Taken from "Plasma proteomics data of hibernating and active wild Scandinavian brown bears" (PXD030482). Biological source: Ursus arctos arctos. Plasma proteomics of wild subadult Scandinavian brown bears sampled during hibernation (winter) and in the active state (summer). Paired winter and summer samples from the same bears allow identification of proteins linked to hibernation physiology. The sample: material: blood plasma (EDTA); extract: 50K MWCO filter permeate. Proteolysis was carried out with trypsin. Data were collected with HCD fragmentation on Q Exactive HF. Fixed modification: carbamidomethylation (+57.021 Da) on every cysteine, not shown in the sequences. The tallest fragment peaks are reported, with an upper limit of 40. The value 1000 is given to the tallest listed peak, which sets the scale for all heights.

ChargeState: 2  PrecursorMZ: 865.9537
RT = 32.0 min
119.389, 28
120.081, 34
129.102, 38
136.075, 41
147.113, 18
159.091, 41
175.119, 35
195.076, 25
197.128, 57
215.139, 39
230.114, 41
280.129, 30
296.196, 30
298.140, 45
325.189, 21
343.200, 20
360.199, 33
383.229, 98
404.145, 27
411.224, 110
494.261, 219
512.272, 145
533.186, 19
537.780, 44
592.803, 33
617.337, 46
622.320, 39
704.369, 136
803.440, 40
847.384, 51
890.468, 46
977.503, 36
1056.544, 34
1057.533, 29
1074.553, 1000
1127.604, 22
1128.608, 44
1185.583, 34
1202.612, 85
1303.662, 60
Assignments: 175.119 (y1) | 360.199 (y3) | 617.337 (y6) | 704.369 (y7) | 803.440 (y8) | 890.468 (y9) | 977.503 (y10) | 1074.553 (y11) | 537.780 (y11++) | 1202.612 (y12) | 1303.662 (y13) | 1056.544 (y11-H2O) | 1057.533 (y11-NH3) | 1185.583 (y12-NH3) | 592.803 (y12-H2O++) | 298.140 (b3-NH3) | 411.224 (b4-NH3) | 512.272 (b5-NH3) | 197.128 (int(LT-H2O)) | 215.139 (int(LT)) | 230.114 (int(TQ)) | 325.189 (int(LTQ-H2O)) | 343.200 (int(LTQ))
Best match: QSVLTQPSSVSGSLGQR
Match probability: 0.99
Modified residues: none; Monoisotopic mass: 1729.8959 Da; Precursor mass error: -1.7 ppm; Matched intensity: 73%; Backbone bonds with an ion: 10 of 16; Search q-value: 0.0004; Source protein: Ig-like domain-containing protein (A0A452RJL6)